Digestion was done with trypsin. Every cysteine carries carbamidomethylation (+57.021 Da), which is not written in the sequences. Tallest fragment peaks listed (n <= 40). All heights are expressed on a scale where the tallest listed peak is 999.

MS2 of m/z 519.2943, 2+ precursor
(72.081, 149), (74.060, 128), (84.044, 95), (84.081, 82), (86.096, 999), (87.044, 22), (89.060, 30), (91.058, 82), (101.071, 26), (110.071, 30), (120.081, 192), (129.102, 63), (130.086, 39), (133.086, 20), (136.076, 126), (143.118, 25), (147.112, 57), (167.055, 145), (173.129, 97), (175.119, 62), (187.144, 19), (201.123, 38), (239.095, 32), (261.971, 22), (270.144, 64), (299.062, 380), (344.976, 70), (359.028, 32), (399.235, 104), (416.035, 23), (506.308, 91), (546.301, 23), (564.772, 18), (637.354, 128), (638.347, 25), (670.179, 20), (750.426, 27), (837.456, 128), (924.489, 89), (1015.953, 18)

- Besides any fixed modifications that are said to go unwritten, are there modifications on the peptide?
  Negative.

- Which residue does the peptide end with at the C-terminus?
  Arginine, symbol R.

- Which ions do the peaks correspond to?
  m/z 86.096: imm. L/I
m/z 120.081: imm. F
m/z 173.129: a2
m/z 175.119: y1
m/z 201.123: b2
m/z 270.144: b3-H2O
m/z 506.308: y4
m/z 637.354: y5
m/z 750.426: y6
m/z 837.456: y7
m/z 924.489: y8

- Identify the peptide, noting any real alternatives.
  1. ISSLMFLAR, 99%

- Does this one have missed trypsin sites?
  Zero missed sites.

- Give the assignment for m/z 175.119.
  What appears at m/z 175.119 is y1, namely the last residue (R), charge 1+.

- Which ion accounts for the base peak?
  The signal at m/z 86.096 corresponds to imm. L/I, namely the immonium ion of leucine or isoleucine.

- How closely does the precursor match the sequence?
  Theory gives m/z 519.2942; the error is then +0.1 ppm.